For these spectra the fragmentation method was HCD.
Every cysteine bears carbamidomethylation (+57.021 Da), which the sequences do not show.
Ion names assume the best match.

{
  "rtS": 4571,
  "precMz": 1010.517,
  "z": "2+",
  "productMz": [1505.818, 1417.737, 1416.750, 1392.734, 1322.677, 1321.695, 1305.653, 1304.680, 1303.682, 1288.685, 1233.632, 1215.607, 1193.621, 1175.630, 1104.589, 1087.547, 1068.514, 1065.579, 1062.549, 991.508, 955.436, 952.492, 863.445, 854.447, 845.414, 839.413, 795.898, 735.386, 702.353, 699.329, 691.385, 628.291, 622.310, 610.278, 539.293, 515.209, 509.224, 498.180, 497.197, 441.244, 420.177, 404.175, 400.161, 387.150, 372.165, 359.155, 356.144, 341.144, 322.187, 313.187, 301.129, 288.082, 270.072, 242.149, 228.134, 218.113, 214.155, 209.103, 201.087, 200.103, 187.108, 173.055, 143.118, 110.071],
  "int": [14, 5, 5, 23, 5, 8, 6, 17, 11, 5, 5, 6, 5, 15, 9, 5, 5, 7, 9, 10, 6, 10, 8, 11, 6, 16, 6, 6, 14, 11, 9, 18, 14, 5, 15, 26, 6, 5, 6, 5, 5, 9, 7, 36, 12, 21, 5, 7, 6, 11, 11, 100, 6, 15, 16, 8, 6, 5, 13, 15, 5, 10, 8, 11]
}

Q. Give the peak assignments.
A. immonium H = 110.071, b2 = 173.055, y2-H2O = 200.103, y2-NH3 = 201.087, internal HA = 209.103, internal QL-CO = 214.155, y2 = 218.113, internal VQ = 228.134, internal QL = 242.149, b3-H2O = 270.072, b3 = 288.082, internal HY = 301.129, y3-H2O = 313.187, internal HAI = 322.187, a4 = 359.155, internal YHA = 372.165, b4 = 387.150, internal QLAQ = 441.244, b5-H2O = 497.197, b5-NH3 = 498.180, internal HYHA = 509.224, b5 = 515.209, y5 = 539.293, b6-H2O = 610.278, b6 = 628.291, b7 = 699.329, y6 = 702.353, y7 = 839.413, b15++ = 845.414, y8 = 952.492, b9 = 955.436, y9 = 1065.579, y11-NH3 = 1304.680, y11 = 1321.695, y12 = 1392.734, y13 = 1505.818

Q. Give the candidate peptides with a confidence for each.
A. DGDVQLAQQLLHYHAIQA
Conf.: high, 99%

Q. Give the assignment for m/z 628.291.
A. m/z 628.291 is due to b6, that is, the first 6 residues (DGDVQL), charge 1+.